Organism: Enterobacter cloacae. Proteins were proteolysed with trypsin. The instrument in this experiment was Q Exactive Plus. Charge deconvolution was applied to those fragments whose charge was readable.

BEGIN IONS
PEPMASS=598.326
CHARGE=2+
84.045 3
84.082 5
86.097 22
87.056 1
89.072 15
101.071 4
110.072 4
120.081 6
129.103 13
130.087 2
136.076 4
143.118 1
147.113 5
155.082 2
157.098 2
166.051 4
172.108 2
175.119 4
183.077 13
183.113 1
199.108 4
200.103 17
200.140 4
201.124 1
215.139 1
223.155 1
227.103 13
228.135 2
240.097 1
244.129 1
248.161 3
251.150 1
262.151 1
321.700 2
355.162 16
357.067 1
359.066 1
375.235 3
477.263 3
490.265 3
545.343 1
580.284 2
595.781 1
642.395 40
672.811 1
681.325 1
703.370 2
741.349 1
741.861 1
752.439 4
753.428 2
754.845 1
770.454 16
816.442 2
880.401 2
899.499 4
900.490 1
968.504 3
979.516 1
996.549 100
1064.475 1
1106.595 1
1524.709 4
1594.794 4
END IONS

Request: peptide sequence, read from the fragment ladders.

Precursor at m/z 598.326 and 2+, hence neutral mass 1194.637 Da.

y ladder from the C-terminus, baseline water + proton = 19.018:
y1 175.119: +156.101 = R
y2 262.151: +87.032 = S
y3 375.235: +113.084 = L/I
y5 545.343: +170.108 = tentatively A + V, or G + L/I, order unknown
y6 642.395: +97.052 = P
y7 770.454: +128.059 = Q
y8 899.499: +129.045 = E
y9 996.549: +97.050 = P
Gap between the last y ion and the whole peptide (MH+): 199.10 = tentatively A + Q, order unknown

Sequence with mass gaps: [199.10 Da]PEQP[170.108 Da]LSR. Each L may be isoleucine.

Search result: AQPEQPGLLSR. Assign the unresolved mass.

199.10 Da is AQ, whose residues add up to 199.096.
170.108 Da is GL, whose residues add up to 170.106.
Calculated mass 1194.636 Da; observed 1194.637 Da.

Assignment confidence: very strong
Peak identities: 84.045 is imm E-H2O | 86.097 is imm L/I | 101.071 is imm Q | 155.082 is internal-PG | 172.108 is a2 | 175.119 is y1 | 183.077 is b2-NH3 | 183.113 is internal-LS-H2O | 199.108 is internal-PE-CO | 200.103 is b2 | 201.124 is internal-LS | 227.103 is internal-PE | 262.151 is y2 | 321.700 is y6++ | 355.162 is internal-QPE | 375.235 is y3 | 490.265 is y9-NH3++ | 545.343 is y5 | 642.395 is y6 | 752.439 is y7-H2O | 753.428 is y7-NH3 | 770.454 is y7 | 899.499 is y8 | 979.516 is y9-NH3 | 996.549 is y9 | 1106.595 is y10-H2O